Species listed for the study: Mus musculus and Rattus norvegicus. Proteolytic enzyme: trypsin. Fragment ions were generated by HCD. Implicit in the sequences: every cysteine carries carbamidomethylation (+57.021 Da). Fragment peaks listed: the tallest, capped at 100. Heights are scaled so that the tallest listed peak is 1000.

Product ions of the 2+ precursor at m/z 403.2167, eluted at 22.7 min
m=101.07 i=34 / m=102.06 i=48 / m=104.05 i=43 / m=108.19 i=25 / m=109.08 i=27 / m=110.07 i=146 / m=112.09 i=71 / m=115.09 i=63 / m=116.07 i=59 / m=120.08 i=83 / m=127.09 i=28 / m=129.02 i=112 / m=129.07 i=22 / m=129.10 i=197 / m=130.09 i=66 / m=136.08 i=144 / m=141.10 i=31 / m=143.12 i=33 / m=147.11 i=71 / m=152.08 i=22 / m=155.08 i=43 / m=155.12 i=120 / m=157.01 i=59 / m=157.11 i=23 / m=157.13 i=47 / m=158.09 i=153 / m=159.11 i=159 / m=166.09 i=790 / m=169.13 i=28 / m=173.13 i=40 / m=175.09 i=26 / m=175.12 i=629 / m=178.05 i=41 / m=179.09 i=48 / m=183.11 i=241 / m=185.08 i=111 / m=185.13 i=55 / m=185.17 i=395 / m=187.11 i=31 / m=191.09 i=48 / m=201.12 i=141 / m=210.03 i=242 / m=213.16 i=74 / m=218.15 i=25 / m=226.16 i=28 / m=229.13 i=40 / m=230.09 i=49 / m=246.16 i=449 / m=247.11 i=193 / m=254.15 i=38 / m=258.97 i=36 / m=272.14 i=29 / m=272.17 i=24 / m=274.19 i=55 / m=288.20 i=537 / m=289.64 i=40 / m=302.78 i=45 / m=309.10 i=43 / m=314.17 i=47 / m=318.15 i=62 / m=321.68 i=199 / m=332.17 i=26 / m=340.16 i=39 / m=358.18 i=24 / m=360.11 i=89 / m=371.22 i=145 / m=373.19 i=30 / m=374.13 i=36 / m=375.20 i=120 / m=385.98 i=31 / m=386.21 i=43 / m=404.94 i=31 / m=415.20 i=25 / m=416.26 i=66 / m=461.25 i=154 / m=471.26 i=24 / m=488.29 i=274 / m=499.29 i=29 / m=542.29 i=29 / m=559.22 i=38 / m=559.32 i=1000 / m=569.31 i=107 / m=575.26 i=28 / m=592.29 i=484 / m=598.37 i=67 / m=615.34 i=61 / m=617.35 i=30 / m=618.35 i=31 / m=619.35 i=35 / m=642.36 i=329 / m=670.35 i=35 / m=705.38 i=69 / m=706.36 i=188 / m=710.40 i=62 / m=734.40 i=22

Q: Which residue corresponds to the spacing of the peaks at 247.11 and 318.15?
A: Observed difference: 71.04. Matching residue: alanine (A). Residue mass: 71.04.

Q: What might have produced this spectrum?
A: VM(ox)ALEAR
Reliability: 99%

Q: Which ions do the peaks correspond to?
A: y1 175.12; y2 246.16; y3 375.20; y4 488.29; y5 559.32; y6 706.36; b2 247.11; b3 318.15; y1-H2O 157.11; y1-NH3 158.09; y2-NH3 229.13; y3-NH3 358.18; y4-NH3 471.26; y5-NH3 542.29; y6-CH4SO 642.36; b2-CH4SO 183.11; b3-CH4SO 254.15; p-CH4SO^2 371.22; ALE internal 314.17; M(ox)AL internal 332.17; E immonium 102.06; M immonium 104.05; R-NH3 immonium 112.09